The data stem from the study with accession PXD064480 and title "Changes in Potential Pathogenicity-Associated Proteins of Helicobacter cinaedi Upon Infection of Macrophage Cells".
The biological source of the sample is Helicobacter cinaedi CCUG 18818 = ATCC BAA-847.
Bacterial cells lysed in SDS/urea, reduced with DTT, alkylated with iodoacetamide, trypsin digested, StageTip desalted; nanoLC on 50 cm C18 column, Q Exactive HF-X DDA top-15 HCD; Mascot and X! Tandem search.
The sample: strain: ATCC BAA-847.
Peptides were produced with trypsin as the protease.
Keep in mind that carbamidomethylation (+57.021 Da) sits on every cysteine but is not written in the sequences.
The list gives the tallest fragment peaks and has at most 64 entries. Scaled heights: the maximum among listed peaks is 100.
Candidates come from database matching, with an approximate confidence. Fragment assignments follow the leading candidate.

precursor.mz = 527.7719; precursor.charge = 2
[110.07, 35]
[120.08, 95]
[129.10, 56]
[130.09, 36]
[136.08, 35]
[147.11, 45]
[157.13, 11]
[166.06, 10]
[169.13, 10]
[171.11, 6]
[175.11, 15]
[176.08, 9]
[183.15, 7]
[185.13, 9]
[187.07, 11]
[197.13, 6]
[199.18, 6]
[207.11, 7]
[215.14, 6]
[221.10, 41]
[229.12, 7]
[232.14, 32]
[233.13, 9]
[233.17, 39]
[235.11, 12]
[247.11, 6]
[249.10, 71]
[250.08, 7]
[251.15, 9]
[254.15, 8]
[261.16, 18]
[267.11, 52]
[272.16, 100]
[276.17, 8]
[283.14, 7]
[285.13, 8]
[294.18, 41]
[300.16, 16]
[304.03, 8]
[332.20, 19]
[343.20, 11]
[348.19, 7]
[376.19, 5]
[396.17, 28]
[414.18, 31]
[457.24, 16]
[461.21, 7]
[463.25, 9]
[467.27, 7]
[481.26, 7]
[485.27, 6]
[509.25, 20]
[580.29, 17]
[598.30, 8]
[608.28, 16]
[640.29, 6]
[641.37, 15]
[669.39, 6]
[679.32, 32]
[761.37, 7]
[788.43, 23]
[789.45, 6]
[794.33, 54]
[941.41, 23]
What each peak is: imm(H) = 110.07; imm(F) = 120.08; y(1)-18 = 129.10; y(1)-17 = 130.09; imm(Y) = 136.08; y(1) = 147.11; internal LA-28 = 157.13; internal LA = 185.13; internal AY-28 = 207.11; internal AY = 235.11; b(2)-18 = 249.10; b(2) = 267.11; y(2)-18 = 276.17; internal HF = 285.13; y(2) = 294.18; internal FLA = 332.20; internal LAY = 348.19; b(3)-18 = 396.17; b(3) = 414.18; y(3) = 457.24; y(7)^2 = 463.25; b(4)-18 = 509.25; b(5)-18 = 580.29; b(5) = 598.30; y(5) = 641.37; b(6) = 761.37; y(6) = 788.43
Peptide call: EHFLAYFK [99%]
Modifications: none | Precursor error: +0.8 ppm | Intensity explained: 56% | Bonds covered: 6 of 7 | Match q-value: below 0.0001 | Stretches of unproven order: L4-A5
Probable second peptide in the scan: IFDAFNDGR/2 at m/z 527.75, with y(2) = 232.14; b(2) = 261.16; y(4) = 461.21; y(5) = 608.28; y(6) = 679.32; y(8) = 941.41